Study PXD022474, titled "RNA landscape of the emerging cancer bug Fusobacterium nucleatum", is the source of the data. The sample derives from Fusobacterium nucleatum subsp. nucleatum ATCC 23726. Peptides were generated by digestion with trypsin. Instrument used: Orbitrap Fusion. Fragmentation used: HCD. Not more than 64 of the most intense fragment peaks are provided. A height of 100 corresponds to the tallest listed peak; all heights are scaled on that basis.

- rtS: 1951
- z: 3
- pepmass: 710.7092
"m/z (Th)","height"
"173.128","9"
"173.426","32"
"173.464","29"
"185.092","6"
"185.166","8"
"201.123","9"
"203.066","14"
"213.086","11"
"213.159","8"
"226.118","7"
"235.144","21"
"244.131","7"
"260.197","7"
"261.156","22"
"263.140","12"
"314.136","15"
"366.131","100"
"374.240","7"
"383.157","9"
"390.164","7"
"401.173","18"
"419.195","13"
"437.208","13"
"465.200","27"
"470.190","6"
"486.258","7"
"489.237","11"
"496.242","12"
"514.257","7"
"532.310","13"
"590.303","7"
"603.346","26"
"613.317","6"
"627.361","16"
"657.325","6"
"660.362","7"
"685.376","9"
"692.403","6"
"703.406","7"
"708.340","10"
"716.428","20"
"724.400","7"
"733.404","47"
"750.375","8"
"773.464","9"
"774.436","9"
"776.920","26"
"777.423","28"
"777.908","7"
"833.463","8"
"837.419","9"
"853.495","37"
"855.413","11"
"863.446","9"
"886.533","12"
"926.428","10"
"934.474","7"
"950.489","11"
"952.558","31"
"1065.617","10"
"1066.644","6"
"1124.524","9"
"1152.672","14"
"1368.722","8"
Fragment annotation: 261.156 [y2], 374.240 [y3], 532.310 [y5], 603.346 [y6], 716.428 [y7], 853.495 [y8], 952.558 [y9], 1152.672 [y11], 627.361 [y12(2+)], 733.404 [y14(2+)], 776.920 [y15(2+)], 833.463 [y16(2+)], 203.066 [b2], 366.131 [b3], 465.200 [b4], 244.131 [y2-NH3], 724.400 [y14-H2O(2+)], 173.128 [internal IS-CO], 185.092 [internal SP], 185.166 [internal VI-CO], 201.123 [internal IS], 213.086 [internal PD], 213.159 [internal VI], 235.144 [internal YV-CO], 263.140 [internal YV], 314.136 [internal PDT], 613.317 [internal PDTSIV], 777.423 [y15(2+) 13C]
Rank 1: SDYVISPDTSIVHIASALNK [very high, 99%]
Modified residues: none | Chemical formula: C94H152N24O32 | Monoisotopic mass: 2129.1004 Da | Mass error: +2.5 ppm | Intensity explained: 60% | Source protein: Heptosyltransferase (HMPREF0397_0426, D5RB41) | Position in protein: 296-315 | Taxon: Fusobacterium nucleatum | Order not shown by the fragments: S1-D2, P7-D8, S10-I11, S16-A17, N19-K20